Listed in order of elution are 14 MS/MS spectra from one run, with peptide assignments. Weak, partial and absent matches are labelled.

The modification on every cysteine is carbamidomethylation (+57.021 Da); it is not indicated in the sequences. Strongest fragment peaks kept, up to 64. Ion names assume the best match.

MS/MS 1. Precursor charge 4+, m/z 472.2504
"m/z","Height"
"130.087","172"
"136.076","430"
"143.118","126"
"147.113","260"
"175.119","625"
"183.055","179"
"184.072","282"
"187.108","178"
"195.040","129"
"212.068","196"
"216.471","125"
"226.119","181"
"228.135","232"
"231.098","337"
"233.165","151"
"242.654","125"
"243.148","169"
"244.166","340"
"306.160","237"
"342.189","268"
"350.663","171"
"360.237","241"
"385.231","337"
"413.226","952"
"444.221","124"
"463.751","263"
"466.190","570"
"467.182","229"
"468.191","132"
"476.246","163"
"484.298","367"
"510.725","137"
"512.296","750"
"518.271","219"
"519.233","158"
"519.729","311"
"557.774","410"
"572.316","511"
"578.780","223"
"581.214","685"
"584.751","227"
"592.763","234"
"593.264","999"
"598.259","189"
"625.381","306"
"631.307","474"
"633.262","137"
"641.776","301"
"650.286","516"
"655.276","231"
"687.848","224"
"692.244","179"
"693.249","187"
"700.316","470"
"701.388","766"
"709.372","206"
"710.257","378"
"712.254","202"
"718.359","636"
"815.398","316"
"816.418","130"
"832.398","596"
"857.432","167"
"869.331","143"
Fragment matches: y1-NH3 = 130.087 | immonium Y = 136.076 | y1 = 147.113 | b3 = 342.189 | y3 = 360.237 | a4 = 385.231 | b4 = 413.226 | y8^2 = 476.246 | a5 = 484.298 | b5 = 512.296 | y9^2 = 557.774 | y5 = 572.316 | b6 = 625.381 | y10^2 = 631.307 | y11^2 = 687.848 | y6 = 709.372
Shortlist:
#1 RGQAVLFYNQHPDGRK (prob. 0.99)
Formula: C83H128N28O23 | Error: +0.9 ppm | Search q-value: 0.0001

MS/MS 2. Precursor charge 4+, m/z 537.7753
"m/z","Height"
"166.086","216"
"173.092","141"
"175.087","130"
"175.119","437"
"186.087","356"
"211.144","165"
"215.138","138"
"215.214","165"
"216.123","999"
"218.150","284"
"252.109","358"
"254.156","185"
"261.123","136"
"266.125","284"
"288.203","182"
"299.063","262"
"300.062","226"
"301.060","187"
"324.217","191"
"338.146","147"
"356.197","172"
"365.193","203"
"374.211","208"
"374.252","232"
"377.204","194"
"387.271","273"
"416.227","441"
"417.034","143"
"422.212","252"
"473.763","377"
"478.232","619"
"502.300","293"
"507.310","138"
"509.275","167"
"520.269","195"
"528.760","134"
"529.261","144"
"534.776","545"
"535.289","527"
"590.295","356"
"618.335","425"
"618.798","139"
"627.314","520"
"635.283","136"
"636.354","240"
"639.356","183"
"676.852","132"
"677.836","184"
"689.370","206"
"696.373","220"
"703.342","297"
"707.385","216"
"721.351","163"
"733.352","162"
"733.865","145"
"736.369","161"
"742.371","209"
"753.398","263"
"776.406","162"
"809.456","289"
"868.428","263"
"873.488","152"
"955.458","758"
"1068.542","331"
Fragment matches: TA internal = 173.092 | y1 = 175.119 | GQ internal = 186.087 | LT internal = 215.138 | b3 = 252.109 | y2 = 288.203 | b4 = 365.193 | y6^2 = 377.204 | y3 = 387.271 | b5 = 422.212 | y8^2 = 478.232 | y4 = 502.300 | y9^2 = 534.776 | y10-NH3^2 = 590.295 | b7-H2O = 618.335 | y11-NH3^2 = 618.798 | y11^2 = 627.314 | y5 = 639.356 | y12^2 = 677.836 | b8-H2O = 689.370 | b8 = 707.385 | y13^2 = 721.351 | y6-NH3 = 736.369 | y6 = 753.398 | b9-H2O = 776.406 | y7 = 868.428 | y8 = 955.458 | y9 = 1068.542
Shortlist:
#1 GGHLGLTASTGQLSDNHDVIR (prob. 0.99)
Formula: C89H146N30O32 | Error: +0.1 ppm | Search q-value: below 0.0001

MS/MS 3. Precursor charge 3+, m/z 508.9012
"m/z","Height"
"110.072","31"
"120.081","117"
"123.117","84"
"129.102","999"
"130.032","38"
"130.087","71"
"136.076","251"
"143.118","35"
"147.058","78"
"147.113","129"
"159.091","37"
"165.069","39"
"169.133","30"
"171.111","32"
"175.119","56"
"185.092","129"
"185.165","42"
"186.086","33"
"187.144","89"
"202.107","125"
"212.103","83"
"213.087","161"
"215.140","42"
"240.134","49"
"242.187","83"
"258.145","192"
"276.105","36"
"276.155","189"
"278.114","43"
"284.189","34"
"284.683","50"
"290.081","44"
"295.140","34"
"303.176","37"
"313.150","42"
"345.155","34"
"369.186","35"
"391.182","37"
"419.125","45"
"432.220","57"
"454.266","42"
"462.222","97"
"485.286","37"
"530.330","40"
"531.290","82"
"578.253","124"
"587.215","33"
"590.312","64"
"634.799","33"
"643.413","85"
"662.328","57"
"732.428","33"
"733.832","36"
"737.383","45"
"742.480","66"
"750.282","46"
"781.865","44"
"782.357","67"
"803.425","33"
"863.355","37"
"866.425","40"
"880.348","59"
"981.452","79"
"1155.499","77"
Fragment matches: immonium H = 110.072 | immonium Y = 136.076 | y1 = 175.119 | y3 = 303.176 | y4 = 432.220 | y5 = 531.290 | b5 = 587.215 | y6 = 662.328 | b6 = 750.282 | b7 = 863.355
Shortlist:
#1 NHDGYYLMVEAGR (prob. 0.90)
Formula: C66H97N19O21S | Error: -0.6 ppm | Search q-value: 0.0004

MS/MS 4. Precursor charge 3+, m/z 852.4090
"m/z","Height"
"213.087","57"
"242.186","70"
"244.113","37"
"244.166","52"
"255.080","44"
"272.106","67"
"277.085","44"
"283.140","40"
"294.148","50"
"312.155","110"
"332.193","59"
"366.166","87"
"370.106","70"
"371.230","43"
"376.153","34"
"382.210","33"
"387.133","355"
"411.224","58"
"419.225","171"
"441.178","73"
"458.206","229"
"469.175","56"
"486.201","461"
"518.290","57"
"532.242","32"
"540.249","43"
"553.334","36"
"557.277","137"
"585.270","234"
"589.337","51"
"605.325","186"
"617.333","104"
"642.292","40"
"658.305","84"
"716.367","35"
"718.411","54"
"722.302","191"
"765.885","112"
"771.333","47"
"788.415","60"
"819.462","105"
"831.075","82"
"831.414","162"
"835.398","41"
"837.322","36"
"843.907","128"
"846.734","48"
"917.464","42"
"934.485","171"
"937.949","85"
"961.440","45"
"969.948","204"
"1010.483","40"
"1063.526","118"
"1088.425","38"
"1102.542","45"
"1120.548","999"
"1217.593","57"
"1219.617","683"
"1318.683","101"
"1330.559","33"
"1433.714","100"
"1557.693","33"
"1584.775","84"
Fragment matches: b2 = 242.186 | y2 = 294.148 | b3 = 371.230 | b5-CH4SO = 553.334 | a5 = 589.337 | b5 = 617.333 | y6-CH4SO = 658.305 | y6 = 722.302 | parent-CH4SO^3 = 831.075 | parent-CH4SO^3+i = 831.414 | y7 = 837.322 | parent-NH3^3 = 846.734 | b16^2 = 917.464 | y17-CH4SO^2 = 937.949 | y17-NH3^2 = 961.440 | y17^2 = 969.948 | y18-H2O^2 = 1010.483 | y9 = 1088.425 | y11 = 1330.559 | y13 = 1557.693
Shortlist:
#1 LKEM(ox)VPNAVNILENHDPSDEM(ox)K (prob. 0.90)
Formula: C107H175N29O39S2 | Error: +0.3 ppm | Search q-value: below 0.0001

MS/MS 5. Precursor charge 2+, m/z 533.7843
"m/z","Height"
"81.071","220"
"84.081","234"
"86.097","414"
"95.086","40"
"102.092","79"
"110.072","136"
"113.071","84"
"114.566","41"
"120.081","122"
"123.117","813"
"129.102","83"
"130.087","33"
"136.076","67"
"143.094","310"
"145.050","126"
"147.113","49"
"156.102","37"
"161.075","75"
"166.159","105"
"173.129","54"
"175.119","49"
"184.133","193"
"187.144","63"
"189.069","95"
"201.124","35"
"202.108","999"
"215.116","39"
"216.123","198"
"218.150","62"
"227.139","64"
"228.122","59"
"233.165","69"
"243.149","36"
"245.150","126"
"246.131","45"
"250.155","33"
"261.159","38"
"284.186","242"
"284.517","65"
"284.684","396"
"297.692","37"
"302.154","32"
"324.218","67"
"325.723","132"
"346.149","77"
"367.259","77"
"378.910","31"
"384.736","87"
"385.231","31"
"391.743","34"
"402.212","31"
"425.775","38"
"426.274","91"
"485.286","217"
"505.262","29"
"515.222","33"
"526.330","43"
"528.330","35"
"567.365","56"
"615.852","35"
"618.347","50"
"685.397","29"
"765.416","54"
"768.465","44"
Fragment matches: immonium K-NH3 = 84.081 | immonium L/I = 86.097 | immonium F = 120.081 | y1-H2O = 129.102 | y1-NH3 = 130.087 | y1 = 147.113 | a2 = 161.075 | b2 = 189.069 | y2-NH3 = 201.124 | y2 = 218.150 | b3 = 302.154 | y5 = 505.262 | y6 = 618.347 | y7 = 765.416
Shortlist:
#1 GMLFLEASAK (prob. 0.90)
Formula: C48H79N11O14S | Error: +1.1 ppm | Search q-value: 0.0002

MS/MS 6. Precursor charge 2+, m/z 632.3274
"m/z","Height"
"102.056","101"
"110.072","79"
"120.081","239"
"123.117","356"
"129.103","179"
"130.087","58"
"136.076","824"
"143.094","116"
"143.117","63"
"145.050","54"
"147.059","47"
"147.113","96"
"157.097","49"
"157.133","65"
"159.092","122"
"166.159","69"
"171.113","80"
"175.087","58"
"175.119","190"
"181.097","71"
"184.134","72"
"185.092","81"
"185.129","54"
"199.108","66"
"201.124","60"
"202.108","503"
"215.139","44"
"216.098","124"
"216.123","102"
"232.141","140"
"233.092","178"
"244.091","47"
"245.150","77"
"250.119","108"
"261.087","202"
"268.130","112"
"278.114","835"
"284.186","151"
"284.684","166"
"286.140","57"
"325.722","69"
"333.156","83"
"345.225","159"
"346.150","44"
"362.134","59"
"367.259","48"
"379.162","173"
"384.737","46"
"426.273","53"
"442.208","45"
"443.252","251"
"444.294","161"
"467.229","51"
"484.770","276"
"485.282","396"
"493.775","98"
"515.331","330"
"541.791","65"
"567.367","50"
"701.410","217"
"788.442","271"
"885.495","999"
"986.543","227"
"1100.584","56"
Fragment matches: immonium Y = 136.076 | AV-CO internal = 143.117 | PS-CO internal = 157.097 | immonium W = 159.092 | AV internal = 171.113 | y1 = 175.119 | TP-H2O internal = 181.097 | PS internal = 185.092 | TP internal = 199.108 | NT internal = 216.098 | y2 = 232.141 | a2 = 250.119 | b2-NH3 = 261.087 | TPS-H2O internal = 268.130 | b2 = 278.114 | TPS internal = 286.140 | y3 = 345.225 | b3-NH3 = 362.134 | b3 = 379.162 | PSWA internal = 442.208 | y8^2 = 443.252 | y4 = 444.294 | y9-H2O^2 = 484.770 | y9^2 = 493.775 | y5 = 515.331 | y10-H2O^2 = 541.791 | y6 = 701.410 | y7 = 788.442 | y8 = 885.495 | y9 = 986.543 | y10 = 1100.584
Shortlist:
#1 YNTPSWAVLGR (prob. 0.99)
Formula: C58H86N16O16 | Error: -0.4 ppm | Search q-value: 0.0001

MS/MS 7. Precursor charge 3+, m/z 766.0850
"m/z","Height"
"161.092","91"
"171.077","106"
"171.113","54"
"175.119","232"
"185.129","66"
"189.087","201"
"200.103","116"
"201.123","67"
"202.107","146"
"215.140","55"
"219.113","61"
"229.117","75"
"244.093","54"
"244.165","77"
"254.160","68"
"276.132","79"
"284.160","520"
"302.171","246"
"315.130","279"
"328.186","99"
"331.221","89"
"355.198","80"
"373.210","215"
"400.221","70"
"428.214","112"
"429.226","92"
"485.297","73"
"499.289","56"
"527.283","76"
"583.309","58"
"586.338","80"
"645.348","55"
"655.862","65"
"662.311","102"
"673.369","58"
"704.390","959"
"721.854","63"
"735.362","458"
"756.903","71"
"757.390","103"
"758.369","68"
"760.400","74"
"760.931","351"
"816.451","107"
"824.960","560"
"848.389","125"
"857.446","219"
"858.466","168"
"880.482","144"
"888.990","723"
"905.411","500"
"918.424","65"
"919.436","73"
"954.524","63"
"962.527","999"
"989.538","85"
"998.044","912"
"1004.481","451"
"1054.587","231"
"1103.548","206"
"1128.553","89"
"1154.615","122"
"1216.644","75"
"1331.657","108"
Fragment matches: a2 = 161.092 | b2-H2O = 171.077 | y1 = 175.119 | LA internal = 185.129 | b2 = 189.087 | SL internal = 201.123 | TL internal = 215.140 | AF internal = 219.113 | PR internal = 254.160 | FQ internal = 276.132 | b3-H2O = 284.160 | b3 = 302.171 | b4-H2O = 355.198 | b4 = 373.210 | y9^2 = 429.226 | y13^2 = 655.862 | y7 = 673.369 | y14^2 = 704.390 | y8 = 760.400 | y15^2 = 760.931 | y16-NH3^2 = 816.451 | y16^2 = 824.960 | y9 = 857.446 | y17-NH3^2 = 880.482 | y17^2 = 888.990 | y18^2 = 962.527 | y19-NH3^2 = 989.538 | y19^2 = 998.044 | y20^2 = 1054.587 | y12 = 1154.615
Shortlist:
#1 STLAFQQLPRPSLPSSPTAAAR (prob. 0.99)
Formula: C101H166N30O31 | Error: -0.2 ppm | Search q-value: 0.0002

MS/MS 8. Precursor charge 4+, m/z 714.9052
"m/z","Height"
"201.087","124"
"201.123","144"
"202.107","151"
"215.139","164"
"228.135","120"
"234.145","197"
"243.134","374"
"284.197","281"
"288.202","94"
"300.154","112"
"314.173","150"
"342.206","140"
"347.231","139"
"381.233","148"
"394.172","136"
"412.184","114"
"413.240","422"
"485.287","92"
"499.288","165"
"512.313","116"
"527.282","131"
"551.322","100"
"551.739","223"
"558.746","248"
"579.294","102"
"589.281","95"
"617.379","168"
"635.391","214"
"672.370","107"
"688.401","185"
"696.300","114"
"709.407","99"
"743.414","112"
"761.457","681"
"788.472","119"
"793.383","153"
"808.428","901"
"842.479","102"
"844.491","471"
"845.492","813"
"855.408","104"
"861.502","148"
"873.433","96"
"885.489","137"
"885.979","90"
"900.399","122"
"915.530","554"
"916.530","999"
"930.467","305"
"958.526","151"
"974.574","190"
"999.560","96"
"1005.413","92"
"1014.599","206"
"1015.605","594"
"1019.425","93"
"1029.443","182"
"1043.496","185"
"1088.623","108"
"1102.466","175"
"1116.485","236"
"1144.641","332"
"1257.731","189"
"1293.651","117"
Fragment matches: y6^2 = 381.233 | y4 = 551.322 | b6-H2O = 617.379 | b6 = 635.391 | y6 = 761.457 | b17^2 = 885.489 | b9 = 974.574 | b10 = 1088.623 | b22-H2O^2 = 1144.641
Shortlist:
#1 ALLHTVPELNVGKGPDQINVPIFEKK (prob. 0.60)
#2 something else (prob. 0.40)
Likely interfering peptide: AVLEVAGVQNVLSK (2+, m/z 713.92): y2 = 234.145 | b3 = 284.197 | y3 = 347.231 | b4 = 413.240 | b5 = 512.313 | y6 = 688.401 | y8 = 844.491 | y9 = 915.530 | y10 = 1014.599

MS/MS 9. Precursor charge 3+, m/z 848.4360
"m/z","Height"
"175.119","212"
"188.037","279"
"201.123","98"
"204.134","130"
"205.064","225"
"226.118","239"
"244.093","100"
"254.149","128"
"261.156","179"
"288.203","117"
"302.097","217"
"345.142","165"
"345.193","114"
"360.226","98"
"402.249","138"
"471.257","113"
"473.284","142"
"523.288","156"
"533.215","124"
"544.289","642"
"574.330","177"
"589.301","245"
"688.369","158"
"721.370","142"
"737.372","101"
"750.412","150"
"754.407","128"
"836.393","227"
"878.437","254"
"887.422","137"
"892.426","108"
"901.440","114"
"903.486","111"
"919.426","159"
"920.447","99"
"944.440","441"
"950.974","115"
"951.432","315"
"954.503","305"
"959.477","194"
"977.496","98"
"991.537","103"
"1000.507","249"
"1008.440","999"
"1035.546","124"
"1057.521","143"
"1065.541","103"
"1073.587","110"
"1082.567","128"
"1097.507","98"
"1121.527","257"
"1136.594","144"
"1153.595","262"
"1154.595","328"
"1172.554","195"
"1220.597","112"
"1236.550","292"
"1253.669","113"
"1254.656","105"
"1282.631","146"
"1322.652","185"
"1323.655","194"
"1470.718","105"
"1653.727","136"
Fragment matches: y2 = 261.156 | b4 = 471.257 | y4 = 544.289 | b16^2 = 901.440 | b8 = 903.486 | b17^2 = 950.974 | y8 = 959.477 | b18^2 = 1000.507
Shortlist:
#1 KVQDYGIVAVCTHLGCVVPWNK (prob. 0.90)
Formula: C114H179N31O31S2 | Error: +1.5 ppm | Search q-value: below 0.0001

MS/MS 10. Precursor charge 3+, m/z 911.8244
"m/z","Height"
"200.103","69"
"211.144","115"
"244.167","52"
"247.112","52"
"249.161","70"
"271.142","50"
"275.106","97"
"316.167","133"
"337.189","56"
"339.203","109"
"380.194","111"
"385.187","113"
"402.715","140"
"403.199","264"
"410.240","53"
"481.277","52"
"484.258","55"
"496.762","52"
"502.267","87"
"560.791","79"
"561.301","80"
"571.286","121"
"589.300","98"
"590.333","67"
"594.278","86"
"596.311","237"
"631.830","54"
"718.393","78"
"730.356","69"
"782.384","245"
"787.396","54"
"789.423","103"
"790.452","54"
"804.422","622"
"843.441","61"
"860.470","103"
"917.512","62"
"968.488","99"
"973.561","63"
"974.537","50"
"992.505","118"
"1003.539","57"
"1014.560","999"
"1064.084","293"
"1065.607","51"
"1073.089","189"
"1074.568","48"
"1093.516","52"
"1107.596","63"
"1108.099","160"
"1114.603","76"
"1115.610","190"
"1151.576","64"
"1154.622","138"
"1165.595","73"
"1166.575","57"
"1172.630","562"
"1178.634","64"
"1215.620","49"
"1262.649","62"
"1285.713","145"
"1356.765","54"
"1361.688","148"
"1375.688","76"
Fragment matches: QA internal = 200.103 | PI internal = 211.144 | QAA internal = 271.142 | PAF internal = 316.167 | b4-H2O = 337.189 | QPI internal = 339.203 | PPGQ internal = 380.194 | y8^2 = 402.715 | y4-NH3 = 403.199 | PIQA internal = 410.240 | PIQAA internal = 481.277 | b5-H2O = 484.258 | b5 = 502.267 | a6 = 561.301 | b6-H2O = 571.286 | b6 = 589.300 | PPGQPI internal = 590.333 | y8-NH3 = 787.396 | y8 = 804.422 | y9 = 917.512 | b10 = 968.488 | y10 = 1014.560 | y22-H2O^2 = 1064.084 | y22^2 = 1073.089 | y23-H2O^2 = 1107.596 | y23-NH3^2 = 1108.099 | y11 = 1115.610 | y12-H2O = 1154.622 | y12 = 1172.630 | b12 = 1178.634 | y13 = 1285.713
Shortlist:
#1 SVPAFSPPGQPIQAALGTPIPLSSSSAR (prob. 0.90)
Formula: C122H197N33O38 | Error: +0.6 ppm | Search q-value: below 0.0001

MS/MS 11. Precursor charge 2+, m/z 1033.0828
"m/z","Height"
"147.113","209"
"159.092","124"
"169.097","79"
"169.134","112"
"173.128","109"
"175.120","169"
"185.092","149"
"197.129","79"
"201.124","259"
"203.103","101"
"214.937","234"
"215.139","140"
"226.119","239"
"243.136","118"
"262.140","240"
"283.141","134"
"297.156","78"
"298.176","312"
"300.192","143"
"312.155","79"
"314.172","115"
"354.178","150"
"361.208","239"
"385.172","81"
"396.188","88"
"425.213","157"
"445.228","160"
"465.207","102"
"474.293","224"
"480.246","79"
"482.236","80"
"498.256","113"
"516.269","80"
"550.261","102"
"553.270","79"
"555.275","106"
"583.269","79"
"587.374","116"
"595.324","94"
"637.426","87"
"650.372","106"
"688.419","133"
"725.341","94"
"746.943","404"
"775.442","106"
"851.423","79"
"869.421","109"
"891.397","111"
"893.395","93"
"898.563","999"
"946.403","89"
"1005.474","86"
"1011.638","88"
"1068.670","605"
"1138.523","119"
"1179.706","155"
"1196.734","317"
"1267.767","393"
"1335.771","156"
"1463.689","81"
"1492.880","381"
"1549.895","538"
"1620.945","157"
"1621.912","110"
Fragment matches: y1 = 147.113 | b2-H2O = 185.092 | TL-H2O internal = 197.129 | b2 = 203.103 | TL internal = 215.139 | PQ internal = 226.119 | LE internal = 243.136 | y2 = 262.140 | GPQ internal = 283.141 | PQA internal = 297.156 | b3-H2O = 298.176 | LEA internal = 314.172 | AGPQ internal = 354.178 | y3 = 361.208 | PQAQ internal = 425.213 | b4 = 445.228 | y4 = 474.293 | PQAQG internal = 482.236 | b5-H2O = 498.256 | b5 = 516.269 | b6-H2O = 555.275 | y5 = 587.374 | PQAQGL internal = 595.324 | PLTLLV internal = 637.426 | y6 = 688.419 | y14^2 = 746.943 | y15^2 = 775.442 | b9-H2O = 851.423 | b9 = 869.421 | y8 = 898.563 | y9 = 1011.638 | y10 = 1068.670 | y11-NH3 = 1179.706 | y11 = 1196.734 | y12 = 1267.767 | y14 = 1492.880 | y15 = 1549.895 | y16 = 1620.945
Shortlist:
#1 TTLEAGPQAQGLPLTLLVDK (prob. 0.99)
Formula: C92H157N23O30 | Error: +2.1 ppm | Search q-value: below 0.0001

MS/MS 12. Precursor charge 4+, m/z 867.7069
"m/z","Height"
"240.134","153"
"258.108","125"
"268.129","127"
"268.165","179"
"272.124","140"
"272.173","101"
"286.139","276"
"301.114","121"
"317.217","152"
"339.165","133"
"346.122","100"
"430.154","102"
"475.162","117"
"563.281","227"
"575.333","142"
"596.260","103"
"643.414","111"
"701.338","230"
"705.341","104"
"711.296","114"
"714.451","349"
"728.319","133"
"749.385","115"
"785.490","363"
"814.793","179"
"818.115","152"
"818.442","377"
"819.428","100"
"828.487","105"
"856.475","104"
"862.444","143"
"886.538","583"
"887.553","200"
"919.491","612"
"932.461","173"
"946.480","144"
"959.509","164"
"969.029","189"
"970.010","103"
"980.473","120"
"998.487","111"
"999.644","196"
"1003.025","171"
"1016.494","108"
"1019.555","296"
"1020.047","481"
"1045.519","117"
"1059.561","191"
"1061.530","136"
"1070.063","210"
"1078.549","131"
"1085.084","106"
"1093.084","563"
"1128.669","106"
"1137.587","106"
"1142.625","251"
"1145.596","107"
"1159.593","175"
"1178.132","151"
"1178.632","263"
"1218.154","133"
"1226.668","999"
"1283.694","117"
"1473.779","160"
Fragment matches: b3-H2O = 268.129 | PAV internal = 268.165 | b3 = 286.139 | b4-H2O = 339.165 | b6-H2O = 596.260 | y6 = 701.338 | y22^3 = 818.115 | y22^3+i = 818.442 | y15-NH3^2 = 862.444 | y16^2 = 919.491 | y17^2 = 969.029 | b10-H2O = 998.487 | b10 = 1016.494 | y18^2 = 1019.555 | y18^2+i = 1020.047 | y9 = 1061.530 | y19^2 = 1093.084 | y20^2 = 1142.625 | b22-H2O^2 = 1145.596 | y21^2 = 1178.132 | y21^2+i = 1178.632 | y22-NH3^2 = 1218.154 | y22^2 = 1226.668
Shortlist:
#1 EGVAQESTTLPAVFTVPIRPDVVNFVHTNMAK (prob. 0.90)
Formula: C155H247N41O47S | Error: +1.9 ppm | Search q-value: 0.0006
Likely interfering peptide: HVPAAVPGVMFLSGGM(ox)SEEEASINLNLMNSTPR (4+, m/z 868.67): y2 = 272.173 | b6 = 575.333 | y6 = 705.341 | y8 = 932.461 | y10 = 1159.593

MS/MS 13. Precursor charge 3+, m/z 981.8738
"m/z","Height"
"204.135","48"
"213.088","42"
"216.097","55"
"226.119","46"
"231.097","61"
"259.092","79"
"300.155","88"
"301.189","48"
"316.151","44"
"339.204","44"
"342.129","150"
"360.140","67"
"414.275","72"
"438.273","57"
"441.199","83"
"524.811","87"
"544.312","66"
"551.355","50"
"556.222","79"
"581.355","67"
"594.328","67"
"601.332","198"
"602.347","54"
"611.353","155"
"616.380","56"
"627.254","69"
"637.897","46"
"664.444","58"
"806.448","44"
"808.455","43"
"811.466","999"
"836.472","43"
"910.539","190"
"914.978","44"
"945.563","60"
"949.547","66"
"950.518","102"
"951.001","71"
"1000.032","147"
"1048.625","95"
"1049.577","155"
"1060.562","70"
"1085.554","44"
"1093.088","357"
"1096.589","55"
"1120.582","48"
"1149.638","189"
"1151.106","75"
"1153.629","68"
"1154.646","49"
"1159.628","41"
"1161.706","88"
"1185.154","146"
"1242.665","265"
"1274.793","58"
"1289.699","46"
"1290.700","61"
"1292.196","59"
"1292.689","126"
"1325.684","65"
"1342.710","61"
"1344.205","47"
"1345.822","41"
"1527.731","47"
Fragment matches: b2-NH3 = 226.119 | ALPG internal = 339.204 | PGALV internal = 438.273 | b11^2 = 524.811 | y5 = 544.312 | PGALVL internal = 551.355 | b12^2 = 581.355 | b6-NH3 = 594.328 | y6 = 601.332 | b6 = 611.353 | b13^2 = 637.897 | y8 = 811.466 | b9 = 836.472 | y9 = 910.539 | b10 = 949.547 | b11 = 1048.625 | y11 = 1153.629 | b12 = 1161.706 | b13 = 1274.793 | b27-H2O^2 = 1290.700 | y13 = 1325.684 | y28-NH3^2 = 1342.710 | b14 = 1345.822 | y15 = 1527.731
Shortlist:
#1 KNPSALPGALVLLAADSGDGWVPLGPTQAK (prob. 0.90)
Formula: C133H215N35O40 | Error: +4.4 ppm | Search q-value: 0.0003

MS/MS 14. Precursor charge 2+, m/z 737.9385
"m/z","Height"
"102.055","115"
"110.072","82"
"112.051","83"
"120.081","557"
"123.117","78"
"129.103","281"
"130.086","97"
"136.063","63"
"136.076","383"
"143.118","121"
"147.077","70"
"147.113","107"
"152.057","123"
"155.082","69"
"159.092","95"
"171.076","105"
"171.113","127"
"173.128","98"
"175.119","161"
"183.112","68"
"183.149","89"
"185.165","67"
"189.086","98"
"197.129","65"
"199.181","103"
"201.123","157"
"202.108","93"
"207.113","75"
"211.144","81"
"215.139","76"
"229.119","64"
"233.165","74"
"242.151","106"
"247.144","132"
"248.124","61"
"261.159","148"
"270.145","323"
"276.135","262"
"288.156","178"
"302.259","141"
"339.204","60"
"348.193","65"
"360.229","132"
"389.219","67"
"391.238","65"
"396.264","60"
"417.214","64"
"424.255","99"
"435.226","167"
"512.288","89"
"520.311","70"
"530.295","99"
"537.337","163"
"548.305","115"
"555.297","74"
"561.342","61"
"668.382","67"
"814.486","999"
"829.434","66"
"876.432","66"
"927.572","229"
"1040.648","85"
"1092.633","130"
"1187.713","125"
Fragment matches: immonium F = 120.081 | y1-H2O = 129.103 | y1-NH3 = 130.086 | GL-CO internal = 143.118 | y1 = 147.113 | PG internal = 155.082 | b2-H2O = 171.076 | GL internal = 171.113 | TV-CO internal = 173.128 | TV-H2O internal = 183.112 | IP-CO internal = 183.149 | b2 = 189.086 | TV internal = 201.123 | IP internal = 211.144 | FL-CO internal = 233.165 | VF internal = 247.144 | FL internal = 261.159 | b3-H2O = 270.145 | b3 = 288.156 | TVF internal = 348.193 | VFL internal = 360.229 | y3 = 391.238 | b4-H2O = 417.214 | PGVGL internal = 424.255 | b4 = 435.226 | a5 = 520.311 | b5-H2O = 530.295 | PGVGLL internal = 537.337 | b5 = 548.305 | y5 = 561.342 | y8 = 814.486 | y9 = 927.572 | y10 = 1040.648 | y11 = 1187.713
Shortlist:
#1 STVFLIPGVGLLMK (prob. 0.99)
Formula: C70H119N15O17S | Error: -0.3 ppm | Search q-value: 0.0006

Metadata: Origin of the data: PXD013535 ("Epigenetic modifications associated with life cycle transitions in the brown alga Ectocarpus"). The sample under study is from Ectocarpus siliculosus. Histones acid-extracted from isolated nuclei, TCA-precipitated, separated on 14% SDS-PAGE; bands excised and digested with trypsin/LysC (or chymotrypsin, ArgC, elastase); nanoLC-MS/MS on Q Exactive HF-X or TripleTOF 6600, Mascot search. Sample details: strain: Ec32; material: histones from isolated nuclei; extract: acid-extracted histones, SDS-PAGE gel band, protease digest. Digestion of the proteins employed trypsin. Instrument: Q Exactive HF-X (fragmentation by HCD).